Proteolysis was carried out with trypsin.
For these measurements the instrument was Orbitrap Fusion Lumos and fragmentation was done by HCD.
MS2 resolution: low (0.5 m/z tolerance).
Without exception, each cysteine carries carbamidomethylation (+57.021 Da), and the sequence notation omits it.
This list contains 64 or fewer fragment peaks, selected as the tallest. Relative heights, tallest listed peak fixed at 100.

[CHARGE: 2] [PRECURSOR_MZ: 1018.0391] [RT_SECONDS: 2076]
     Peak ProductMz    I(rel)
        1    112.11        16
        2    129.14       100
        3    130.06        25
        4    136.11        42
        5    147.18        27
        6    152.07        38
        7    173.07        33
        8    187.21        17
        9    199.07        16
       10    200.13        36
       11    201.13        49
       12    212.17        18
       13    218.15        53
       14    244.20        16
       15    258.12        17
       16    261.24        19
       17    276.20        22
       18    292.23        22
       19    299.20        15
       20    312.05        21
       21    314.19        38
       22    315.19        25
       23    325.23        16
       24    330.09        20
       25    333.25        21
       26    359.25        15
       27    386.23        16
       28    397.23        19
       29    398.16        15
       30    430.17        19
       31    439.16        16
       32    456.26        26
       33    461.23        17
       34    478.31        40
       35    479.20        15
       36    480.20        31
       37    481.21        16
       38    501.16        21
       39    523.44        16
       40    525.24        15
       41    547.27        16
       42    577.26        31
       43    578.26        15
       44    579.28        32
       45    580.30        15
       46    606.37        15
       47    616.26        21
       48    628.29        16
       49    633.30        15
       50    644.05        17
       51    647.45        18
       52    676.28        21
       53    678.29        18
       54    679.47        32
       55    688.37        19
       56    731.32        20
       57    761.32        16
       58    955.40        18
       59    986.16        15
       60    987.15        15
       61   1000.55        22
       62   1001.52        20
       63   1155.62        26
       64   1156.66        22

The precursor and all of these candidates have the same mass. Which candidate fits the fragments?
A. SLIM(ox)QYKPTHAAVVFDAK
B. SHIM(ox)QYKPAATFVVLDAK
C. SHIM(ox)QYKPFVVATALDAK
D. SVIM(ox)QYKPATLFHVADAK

A = SLIM(ox)QYKPTHAAVVFDAK.

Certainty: 99%
Fragment assignments: 147.18: y1; 218.15: y2; 333.25: y3; 480.20: y4; 579.28: y5; 678.29: y6; 1155.62: y11; 201.13: b2; 314.19: b3; 461.23: b4; 679.47: b12++; 129.14: y1-H2O; 200.13: y2-H2O; 173.07: a2; 136.11: immonium Y; 580.30: y5 isotope; 1156.66: y11 isotope